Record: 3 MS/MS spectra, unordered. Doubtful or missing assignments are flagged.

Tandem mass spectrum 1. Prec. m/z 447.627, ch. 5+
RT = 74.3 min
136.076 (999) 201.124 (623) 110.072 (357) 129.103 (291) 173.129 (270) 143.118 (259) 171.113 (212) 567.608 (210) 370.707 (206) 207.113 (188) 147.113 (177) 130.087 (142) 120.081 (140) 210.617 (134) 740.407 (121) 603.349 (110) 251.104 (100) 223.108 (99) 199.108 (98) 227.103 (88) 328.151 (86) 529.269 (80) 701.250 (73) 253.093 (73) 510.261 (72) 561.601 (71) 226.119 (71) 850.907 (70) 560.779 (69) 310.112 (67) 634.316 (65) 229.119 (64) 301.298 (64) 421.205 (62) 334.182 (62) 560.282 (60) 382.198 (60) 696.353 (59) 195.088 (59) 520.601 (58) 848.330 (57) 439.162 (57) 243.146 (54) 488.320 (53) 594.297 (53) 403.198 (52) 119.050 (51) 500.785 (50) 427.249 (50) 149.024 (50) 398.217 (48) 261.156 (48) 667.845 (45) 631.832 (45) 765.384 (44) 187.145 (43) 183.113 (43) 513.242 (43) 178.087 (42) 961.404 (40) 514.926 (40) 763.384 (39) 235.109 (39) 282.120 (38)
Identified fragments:
147.11	y1
488.32	y4
603.35	y5
740.41	y6
370.71	y6^2+
427.25	y7^2+
500.79	y8^2+
631.83	y10^2+
696.35	y11^2+
510.26	y12^3+
529.27	y13^3+
850.91	y14^2+
567.61	y14^3+
634.32	y16^3+
171.11	b2
334.18	b3
421.21	b4
129.10	y1-H2O
130.09	y1-NH3
403.20	b4-H2O
143.12	a2
173.13	int SL-CO
183.11	int SL-H2O
195.09	int GH
201.12	int SL
207.11	int AY-CO
223.11	int YS-CO
229.12	int LN(+0.98)
235.11	int AY
243.15	int NK
251.10	int YS
253.09	int HD
398.22	int FIH
439.16	int N(+0.98)GHE
110.07	immonium H
120.08	immonium F
136.08	immonium Y
Ranking:
* VAYSLN(+0.98)GHEFDFIHDVNKK (95%)

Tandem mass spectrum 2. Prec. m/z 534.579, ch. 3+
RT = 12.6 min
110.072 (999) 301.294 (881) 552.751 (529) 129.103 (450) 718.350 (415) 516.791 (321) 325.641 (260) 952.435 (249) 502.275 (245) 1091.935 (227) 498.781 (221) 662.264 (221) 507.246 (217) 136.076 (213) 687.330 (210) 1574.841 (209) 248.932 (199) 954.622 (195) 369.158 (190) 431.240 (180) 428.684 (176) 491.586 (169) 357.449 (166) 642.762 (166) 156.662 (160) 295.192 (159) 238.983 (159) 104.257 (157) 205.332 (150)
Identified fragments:
431.24	y4
502.28	y5
718.35	y7
325.64	b5^2+
369.16	b6^2+
110.07	immonium H
Ranking:
* HM(+15.99)VEHSFSEAQGAR (90%)

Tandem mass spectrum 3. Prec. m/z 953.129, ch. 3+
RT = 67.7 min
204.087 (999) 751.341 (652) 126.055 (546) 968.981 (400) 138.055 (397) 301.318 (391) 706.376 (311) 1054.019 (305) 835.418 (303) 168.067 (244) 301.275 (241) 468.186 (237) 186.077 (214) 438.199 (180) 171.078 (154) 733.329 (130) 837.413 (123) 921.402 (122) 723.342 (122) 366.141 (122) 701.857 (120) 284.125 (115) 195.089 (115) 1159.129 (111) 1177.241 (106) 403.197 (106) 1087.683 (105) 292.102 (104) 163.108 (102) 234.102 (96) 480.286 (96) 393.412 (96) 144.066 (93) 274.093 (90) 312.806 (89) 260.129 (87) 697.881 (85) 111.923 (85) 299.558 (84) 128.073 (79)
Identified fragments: no ion series assigned
Ranking: no peptide assigned

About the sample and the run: Organism: Homo sapiens. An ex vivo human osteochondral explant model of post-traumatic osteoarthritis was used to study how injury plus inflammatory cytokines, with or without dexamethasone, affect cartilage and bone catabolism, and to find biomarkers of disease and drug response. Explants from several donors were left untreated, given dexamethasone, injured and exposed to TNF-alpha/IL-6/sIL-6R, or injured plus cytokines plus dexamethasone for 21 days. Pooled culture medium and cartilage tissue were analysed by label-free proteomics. Cleaved with trypsin. Acquisition details: instrument Q Exactive HF-X, fragmentation HCD.